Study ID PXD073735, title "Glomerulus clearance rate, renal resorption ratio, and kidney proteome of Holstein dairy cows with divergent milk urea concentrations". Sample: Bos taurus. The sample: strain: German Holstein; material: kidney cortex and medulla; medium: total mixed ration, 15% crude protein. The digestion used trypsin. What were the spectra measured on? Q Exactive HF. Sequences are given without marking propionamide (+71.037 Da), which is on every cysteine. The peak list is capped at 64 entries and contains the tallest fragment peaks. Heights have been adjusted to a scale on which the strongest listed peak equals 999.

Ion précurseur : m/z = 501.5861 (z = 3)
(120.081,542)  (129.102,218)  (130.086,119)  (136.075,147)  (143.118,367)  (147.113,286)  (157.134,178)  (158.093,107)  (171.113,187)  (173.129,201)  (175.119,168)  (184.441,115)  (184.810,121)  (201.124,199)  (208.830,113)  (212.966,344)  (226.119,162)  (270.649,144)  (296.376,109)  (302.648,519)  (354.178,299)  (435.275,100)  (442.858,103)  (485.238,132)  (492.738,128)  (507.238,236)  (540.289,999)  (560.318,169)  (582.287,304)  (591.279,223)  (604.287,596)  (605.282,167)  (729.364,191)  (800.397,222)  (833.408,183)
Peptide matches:
- PQQIDFAVPANM(ox)R: very high, 98%
Modified residues: oxidation on M12 | Chemical formula: C65H103N19O20S | Bonds covered: 8 of 12 | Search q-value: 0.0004 | Protein's organism: Bos taurus | Precursor neutral mass: 1501.736 Da
Assignments:
(120.081,542)(F immonium)  (129.102,218)(unassigned)  (130.086,119)(unassigned)  (136.075,147)(unassigned)  (143.118,367)(unassigned)  (147.113,286)(unassigned)  (157.134,178)(unassigned)  (158.093,107)(y1-NH3)  (171.113,187)(unassigned)  (173.129,201)(unassigned)  (175.119,168)(y1)  (184.441,115)(unassigned)  (184.810,121)(unassigned)  (201.124,199)(unassigned)  (208.830,113)(unassigned)  (212.966,344)(unassigned)  (226.119,162)(b2)  (270.649,144)(y5-CH4SO²⁺)  (296.376,109)(unassigned)  (302.648,519)(y5²⁺)  (354.178,299)(b3)  (435.275,100)(unassigned)  (442.858,103)(unassigned)  (485.238,132)(int QQID)  (492.738,128)(unassigned)  (507.238,236)(y4)  (540.289,999)(y5-CH4SO)  (560.318,169)(unassigned)  (582.287,304)(b5)  (591.279,223)(unassigned)  (604.287,596)(y5)  (605.282,167)(unassigned)  (729.364,191)(b6)  (800.397,222)(b7)  (833.408,183)(unassigned)